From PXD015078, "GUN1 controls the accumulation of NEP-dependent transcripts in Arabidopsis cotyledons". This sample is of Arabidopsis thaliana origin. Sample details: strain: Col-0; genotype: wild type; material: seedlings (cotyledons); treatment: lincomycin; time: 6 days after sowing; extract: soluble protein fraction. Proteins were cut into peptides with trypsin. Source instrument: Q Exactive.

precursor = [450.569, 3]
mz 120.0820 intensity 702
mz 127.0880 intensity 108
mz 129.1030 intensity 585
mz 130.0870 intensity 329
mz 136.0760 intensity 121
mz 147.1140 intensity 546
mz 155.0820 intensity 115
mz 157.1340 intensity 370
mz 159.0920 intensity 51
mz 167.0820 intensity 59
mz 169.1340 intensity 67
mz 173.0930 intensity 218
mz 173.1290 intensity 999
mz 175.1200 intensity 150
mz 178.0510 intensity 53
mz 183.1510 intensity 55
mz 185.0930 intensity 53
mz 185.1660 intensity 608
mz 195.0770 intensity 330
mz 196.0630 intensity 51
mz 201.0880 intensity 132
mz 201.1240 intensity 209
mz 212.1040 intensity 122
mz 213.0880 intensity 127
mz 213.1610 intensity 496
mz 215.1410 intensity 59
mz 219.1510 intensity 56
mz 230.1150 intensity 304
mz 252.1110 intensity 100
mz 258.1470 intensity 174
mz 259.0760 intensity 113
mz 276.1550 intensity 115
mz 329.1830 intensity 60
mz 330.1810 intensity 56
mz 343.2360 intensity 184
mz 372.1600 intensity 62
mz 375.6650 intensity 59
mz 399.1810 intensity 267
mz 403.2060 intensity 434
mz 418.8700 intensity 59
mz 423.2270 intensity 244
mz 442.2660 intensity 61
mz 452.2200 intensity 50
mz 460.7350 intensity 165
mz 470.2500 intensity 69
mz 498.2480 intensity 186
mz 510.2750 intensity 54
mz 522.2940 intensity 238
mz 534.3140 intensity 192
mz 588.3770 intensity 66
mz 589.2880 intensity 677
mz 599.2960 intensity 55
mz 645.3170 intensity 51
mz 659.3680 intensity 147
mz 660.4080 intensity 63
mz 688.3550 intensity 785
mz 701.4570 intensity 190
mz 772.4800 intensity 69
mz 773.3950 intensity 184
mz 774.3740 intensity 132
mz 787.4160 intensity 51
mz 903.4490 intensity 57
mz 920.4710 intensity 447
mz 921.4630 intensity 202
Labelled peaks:
* 147.1140 = y(1) +K
* 276.1550 = y(2) +E
* 423.2270 = y(3) +F
* 522.2940 = y(4) +V
* 659.3680 = y(5) +H
* 330.1810 = y(5)^2+
* 773.3950 = y(6) +N
* 920.4710 = y(7) +F
* 460.7350 = y(7)^2+
* 510.2750 = y(8)^2+ +V
* 230.1150 = b(2) +TQ
* 129.1030 = y(1)-H2O
* 130.0870 = y(1)-NH3
* 258.1470 = y(2)-H2O
* 903.4490 = y(7)-NH3
* 452.2200 = y(7)-NH3^2+
* 212.1040 = b(2)-H2O
* 213.0880 = b(2)-NH3
* 329.1830 = internal-QTV
* 399.1810 = internal-FNH
* 498.2480 = internal-VFNH
* 120.0820 = F immonium
Best match: TQTVFNHVFEK
P(correct): 99%
Molecular formula: C62H92N16O18; Explained intensity: 39%; Bonds covered: 9 of 10; Neutral mass: 1348.685 Da; Residues whose order the peaks leave open: T1-Q2